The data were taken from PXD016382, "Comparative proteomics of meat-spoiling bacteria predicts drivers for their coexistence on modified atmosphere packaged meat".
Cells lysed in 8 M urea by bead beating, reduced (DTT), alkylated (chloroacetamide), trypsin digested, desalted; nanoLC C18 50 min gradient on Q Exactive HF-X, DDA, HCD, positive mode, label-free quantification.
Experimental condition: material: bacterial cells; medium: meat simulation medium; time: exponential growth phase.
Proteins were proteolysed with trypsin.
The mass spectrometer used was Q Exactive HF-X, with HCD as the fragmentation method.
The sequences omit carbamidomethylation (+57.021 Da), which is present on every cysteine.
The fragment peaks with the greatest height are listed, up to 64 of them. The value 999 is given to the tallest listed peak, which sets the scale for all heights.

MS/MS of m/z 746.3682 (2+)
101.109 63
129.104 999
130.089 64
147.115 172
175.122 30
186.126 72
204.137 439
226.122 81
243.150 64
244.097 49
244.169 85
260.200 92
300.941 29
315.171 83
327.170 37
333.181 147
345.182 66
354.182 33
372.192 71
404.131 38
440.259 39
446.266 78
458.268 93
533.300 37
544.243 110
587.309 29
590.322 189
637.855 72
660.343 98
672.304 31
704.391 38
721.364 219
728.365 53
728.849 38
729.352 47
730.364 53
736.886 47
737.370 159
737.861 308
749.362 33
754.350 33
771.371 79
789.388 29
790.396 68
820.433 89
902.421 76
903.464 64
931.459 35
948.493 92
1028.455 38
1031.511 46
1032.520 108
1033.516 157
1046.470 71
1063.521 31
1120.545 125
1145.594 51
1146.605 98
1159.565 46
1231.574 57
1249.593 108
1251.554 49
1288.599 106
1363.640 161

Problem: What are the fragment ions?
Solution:
- 147.115: y1
- 204.137: y2
- 333.181: y3
- 446.266: y4
- 533.300: y5
- 590.322: y6
- 721.364: y7
- 820.433: y8
- 948.493: y9
- 1063.521: y10
- 1120.545: y11
- 1249.593: y12
- 1363.640: y13
- 243.150: b2
- 372.192: b3
- 544.243: b5
- 672.304: b6
- 771.371: b7
- 902.421: b8
- 1046.470: b10
- 1159.565: b11
- 1288.599: b12
- 129.104: y1-H2O
- 130.089: y1-NH3
- 186.126: y2-H2O
- 315.171: y3-H2O
- 931.459: y9-NH3
- 1231.574: y12-H2O
- 226.122: b2-NH3
- 354.182: b3-H2O
- 754.350: b7-NH3
- 1028.455: b10-H2O
- 101.109: a1
- 737.370: precursor-H2O(2+)
- 737.861: precursor-NH3(2+)
- 244.097: int NE

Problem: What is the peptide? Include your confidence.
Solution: KNEGDQVMGSLEGK (confidence 0.99)
Apparently also in the isolation window: TDKIEIDNNADLK/2 at m/z 744.89, with y2 260.200, b3 345.182, b4 458.268, b5 587.309, y7 789.388, y9 1031.511